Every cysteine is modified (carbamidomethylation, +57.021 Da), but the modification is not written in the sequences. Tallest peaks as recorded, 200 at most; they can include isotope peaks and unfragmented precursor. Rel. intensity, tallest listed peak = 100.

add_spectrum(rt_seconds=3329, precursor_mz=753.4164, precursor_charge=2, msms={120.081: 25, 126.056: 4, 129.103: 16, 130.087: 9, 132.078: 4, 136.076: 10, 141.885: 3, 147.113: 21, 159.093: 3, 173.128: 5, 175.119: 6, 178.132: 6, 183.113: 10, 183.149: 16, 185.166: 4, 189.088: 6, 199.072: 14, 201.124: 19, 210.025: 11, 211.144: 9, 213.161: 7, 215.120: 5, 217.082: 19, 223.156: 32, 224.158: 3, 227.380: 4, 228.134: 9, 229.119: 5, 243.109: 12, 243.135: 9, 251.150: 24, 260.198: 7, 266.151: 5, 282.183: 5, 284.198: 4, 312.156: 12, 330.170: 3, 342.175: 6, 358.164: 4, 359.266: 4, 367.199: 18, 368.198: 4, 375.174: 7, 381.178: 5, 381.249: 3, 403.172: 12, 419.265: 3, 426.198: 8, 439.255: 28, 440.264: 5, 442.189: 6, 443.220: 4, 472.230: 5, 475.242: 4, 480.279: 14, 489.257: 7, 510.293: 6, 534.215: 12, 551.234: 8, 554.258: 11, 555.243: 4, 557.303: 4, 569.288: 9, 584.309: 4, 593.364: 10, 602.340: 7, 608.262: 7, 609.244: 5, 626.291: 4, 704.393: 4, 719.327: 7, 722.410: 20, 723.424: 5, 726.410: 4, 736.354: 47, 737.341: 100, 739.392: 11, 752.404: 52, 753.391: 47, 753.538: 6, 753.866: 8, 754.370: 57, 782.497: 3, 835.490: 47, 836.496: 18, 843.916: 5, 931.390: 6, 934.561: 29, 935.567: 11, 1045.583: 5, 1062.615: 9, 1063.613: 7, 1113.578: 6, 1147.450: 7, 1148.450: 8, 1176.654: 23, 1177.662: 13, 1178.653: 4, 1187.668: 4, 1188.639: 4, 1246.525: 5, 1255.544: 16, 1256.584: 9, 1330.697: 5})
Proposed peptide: ESINQVIELLGYK - 0.99
Calculated mass: 1504.8137 Da
Precursor mass error: +3.0 ppm
Share of listed intensity explained: 31%
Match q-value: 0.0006
From protein: Integrase (ECs_4534, Q7DB95)
Protein positions: 312-324
Protein's organism: Escherichia coli
Measured neutral mass: 1504.818 Da
Explained peaks: 835.490 is y7, 934.561 is y8, 1176.654 is y10, 147.113 is y1, 722.410 is y6, 217.082 is b2, 836.496 is y7 isotope, 367.199 is y3, 129.103 is y1-H2O, 480.279 is y4, 199.072 is b2-H2O, 1177.662 is y10 isotope, 312.156 is b3-H2O, 554.258 is b5-H2O, 935.567 is y8 isotope, 593.364 is y5, 136.076 is imm. Y, 1062.615 is y9, 130.087 is y1-NH3, 426.198 is b4-H2O, 1063.613 is y9 isotope, 189.088 is a2, 342.175 is internal NQV, 1045.583 is y9-NH3, 704.393 is y6-H2O, 555.243 is b5-NH3, 284.198 is internal LLG, 330.170 is b3

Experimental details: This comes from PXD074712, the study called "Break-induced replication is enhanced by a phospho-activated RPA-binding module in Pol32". Species listed for the study: Escherichia coli and Saccharomyces cerevisiae. The proteins had been digested by trypsin. Fragmentation by HCD; spectra measured on Orbitrap Exploris 480.